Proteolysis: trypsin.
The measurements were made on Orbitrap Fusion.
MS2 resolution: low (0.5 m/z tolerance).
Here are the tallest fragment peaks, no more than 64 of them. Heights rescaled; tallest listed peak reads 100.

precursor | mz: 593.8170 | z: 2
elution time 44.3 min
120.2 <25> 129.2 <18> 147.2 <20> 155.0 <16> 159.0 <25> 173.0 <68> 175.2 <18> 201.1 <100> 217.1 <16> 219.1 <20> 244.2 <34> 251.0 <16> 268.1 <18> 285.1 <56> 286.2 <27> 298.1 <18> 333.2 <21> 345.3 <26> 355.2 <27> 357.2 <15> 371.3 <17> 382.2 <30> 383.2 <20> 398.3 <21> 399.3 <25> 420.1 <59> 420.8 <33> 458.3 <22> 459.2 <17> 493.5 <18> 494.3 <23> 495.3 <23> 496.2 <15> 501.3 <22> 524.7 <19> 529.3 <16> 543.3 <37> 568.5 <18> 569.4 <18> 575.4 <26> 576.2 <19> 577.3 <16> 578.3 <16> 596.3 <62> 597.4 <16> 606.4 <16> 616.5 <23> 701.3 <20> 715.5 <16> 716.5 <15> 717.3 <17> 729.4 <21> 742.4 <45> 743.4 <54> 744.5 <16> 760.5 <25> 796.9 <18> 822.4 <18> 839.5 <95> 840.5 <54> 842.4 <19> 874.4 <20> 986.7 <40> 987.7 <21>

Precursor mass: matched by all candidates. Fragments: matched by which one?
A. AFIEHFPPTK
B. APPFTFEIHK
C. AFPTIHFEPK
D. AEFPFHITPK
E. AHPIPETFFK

AEFPFHITPK, choice D. Matched fragment ions of the b and y series: 4 for A, 1 for B, 3 for C, 14 for D and 1 for E.

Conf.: 0.99
Peak assignments: [(147.2, "y1"), (244.2, "y2"), (345.3, "y3"), (458.3, "y4"), (742.4, "y6"), (839.5, "y7"), (420.1, "y7^2"), (986.7, "y8"), (201.1, "b2"), (729.4, "b6"), (842.4, "b7"), (173.0, "a2"), (120.2, "Imm-F"), (840.5, "y7 iso1"), (987.7, "y8 iso1")]